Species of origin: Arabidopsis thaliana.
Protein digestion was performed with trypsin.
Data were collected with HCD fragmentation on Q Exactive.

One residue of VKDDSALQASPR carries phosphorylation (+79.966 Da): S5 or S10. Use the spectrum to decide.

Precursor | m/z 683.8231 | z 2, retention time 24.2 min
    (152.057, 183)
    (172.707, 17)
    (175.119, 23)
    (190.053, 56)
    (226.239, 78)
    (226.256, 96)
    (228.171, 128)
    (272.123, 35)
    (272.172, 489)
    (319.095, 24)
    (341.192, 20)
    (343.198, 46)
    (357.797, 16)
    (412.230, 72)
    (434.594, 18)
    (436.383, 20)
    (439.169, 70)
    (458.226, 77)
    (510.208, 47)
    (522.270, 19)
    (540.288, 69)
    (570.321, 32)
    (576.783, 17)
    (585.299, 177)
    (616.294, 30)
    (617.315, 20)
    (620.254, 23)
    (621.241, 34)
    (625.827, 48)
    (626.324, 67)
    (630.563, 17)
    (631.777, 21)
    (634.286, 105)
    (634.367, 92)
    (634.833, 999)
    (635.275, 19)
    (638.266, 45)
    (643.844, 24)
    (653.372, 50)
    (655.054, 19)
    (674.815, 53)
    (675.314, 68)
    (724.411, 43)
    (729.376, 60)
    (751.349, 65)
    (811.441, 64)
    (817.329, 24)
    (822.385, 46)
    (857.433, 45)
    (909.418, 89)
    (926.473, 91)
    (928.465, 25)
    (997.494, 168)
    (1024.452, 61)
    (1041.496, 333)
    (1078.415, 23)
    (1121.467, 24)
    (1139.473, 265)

The modified site is S10, giving VKDDSALQAS(+79.97)PR. ion(s): y3 at 439.169, b7 at 729.376 and y6 at 751.349 | fits: S10 | does not fit: S5.

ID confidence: 99%
What each peak is: y1 175.119; b2 228.171; y2 272.172; y3-H3PO4 341.192; b3 343.198; y4-H3PO4 412.230; y3 439.169; b4 458.226; y4 510.208; y5-H3PO4 540.288; y11-H3PO4++ 585.299; b6 616.294; y5-H2O 620.254; y5-NH3 621.241; y11++ 634.286; precursor-H3PO4++ 634.833; y5 638.266; y6-H3PO4 653.372; precursor-H2O++ 674.815; precursor-NH3++ 675.314; y7-H3PO4 724.411; b7 729.376; y6 751.349; y8-H3PO4 811.441; y7 822.385; b8 857.433; y8 909.418; y9-H3PO4 926.473; b9 928.465; b10-H3PO4 997.494; y9 1024.452; y10-H3PO4 1041.496; y10-H2O 1121.467; y10 1139.473